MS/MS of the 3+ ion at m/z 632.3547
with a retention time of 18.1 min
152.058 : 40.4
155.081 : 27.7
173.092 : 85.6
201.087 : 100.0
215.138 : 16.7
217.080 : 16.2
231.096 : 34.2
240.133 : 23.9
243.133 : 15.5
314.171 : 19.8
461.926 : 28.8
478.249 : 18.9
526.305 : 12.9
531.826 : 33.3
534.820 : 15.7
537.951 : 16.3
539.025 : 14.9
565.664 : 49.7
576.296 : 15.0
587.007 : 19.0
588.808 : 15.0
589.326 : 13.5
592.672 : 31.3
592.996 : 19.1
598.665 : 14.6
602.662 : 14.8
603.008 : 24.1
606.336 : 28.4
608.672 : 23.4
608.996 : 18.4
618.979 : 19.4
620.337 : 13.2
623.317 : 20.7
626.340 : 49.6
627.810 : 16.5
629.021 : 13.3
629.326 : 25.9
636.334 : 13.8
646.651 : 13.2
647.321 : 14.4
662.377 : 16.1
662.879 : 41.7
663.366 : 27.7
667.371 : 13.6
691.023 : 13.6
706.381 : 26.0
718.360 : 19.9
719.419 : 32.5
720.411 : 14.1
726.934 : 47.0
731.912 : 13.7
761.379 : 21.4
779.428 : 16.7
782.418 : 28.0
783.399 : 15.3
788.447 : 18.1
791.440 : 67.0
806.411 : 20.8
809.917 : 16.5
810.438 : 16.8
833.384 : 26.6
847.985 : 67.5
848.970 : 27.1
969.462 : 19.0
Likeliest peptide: AEIEKFDKSKLKKTET
How sure: 99%
Formula: C84H143N21O28 | Theoretical neutral mass: 1894.0411 Da | Error: +0.6 ppm | Bonds covered: 9 of 15 | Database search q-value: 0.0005 | Order not fixed by the main ion series: F6-D7, K8-K10, K13-T16
Annotation:
  173.092 a2+
  201.087 b2+
  215.138 int EI-CO
  231.096 y2-H2O+
  243.133 int EI
  314.171 b3+
  478.249 y4+
  531.826 y9++
  588.808 b10++
  589.326 y5-NH3+
  606.336 y5+
  608.672 y15+++
  626.340 prec-H2O+++
  662.879 y11++
  719.419 y6+
  726.934 y12++
  791.440 y13++
  847.985 y14++

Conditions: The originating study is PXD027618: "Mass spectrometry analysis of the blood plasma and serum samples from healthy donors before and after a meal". The origin of the sample is Homo sapiens. The sample: material: blood serum; clinical group: healthy; extract: endogenous peptides (below 10 kDa ultrafiltrate, C18 desalted). Prep note: protease digestion skipped. Which instrument? Q Exactive HF.